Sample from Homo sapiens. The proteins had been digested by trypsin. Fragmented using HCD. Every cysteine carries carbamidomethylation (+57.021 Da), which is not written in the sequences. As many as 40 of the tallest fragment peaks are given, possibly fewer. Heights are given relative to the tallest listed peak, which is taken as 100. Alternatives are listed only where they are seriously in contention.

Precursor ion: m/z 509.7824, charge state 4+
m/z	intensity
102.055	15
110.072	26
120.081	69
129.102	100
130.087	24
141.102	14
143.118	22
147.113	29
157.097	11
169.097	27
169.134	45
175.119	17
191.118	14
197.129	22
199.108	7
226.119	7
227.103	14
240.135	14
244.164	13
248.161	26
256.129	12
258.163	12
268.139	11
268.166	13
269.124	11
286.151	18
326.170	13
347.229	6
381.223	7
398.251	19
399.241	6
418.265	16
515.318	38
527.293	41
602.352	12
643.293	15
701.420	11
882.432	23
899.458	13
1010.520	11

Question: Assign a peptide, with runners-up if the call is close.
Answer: ERIQPEEKPVEVSPAVTK
Conf.: confident

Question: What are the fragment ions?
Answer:
102.055  a1
129.102  y1-H2O
130.087  y1-NH3
141.102  PA-CO internal
147.113  y1
169.097  PA internal
169.134  PV-CO internal
191.118  b3-H2O++
197.129  PV internal
199.108  PE-CO internal
226.119  QP internal
227.103  PE internal
248.161  y2
256.129  SPA internal
258.163  y5++
268.139  b2-H2O
268.166  PAV internal
269.124  b2-NH3
286.151  b2
326.170  PVE internal
347.229  y3
381.223  b3-H2O
398.251  RIQ internal
418.265  y4
515.318  y5
527.293  b4
602.352  y6
701.420  y7
882.432  b7
1010.520  b8

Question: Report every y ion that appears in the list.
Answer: y1, y2, y3, y4, y5, y6 and y7.

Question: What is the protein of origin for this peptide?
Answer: Spartin (SPART, Q8N0X7), residues 458 to 475.

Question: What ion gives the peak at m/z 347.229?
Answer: m/z 347.229 is due to y3, that is, the last 3 residues (VTK), charge 1+.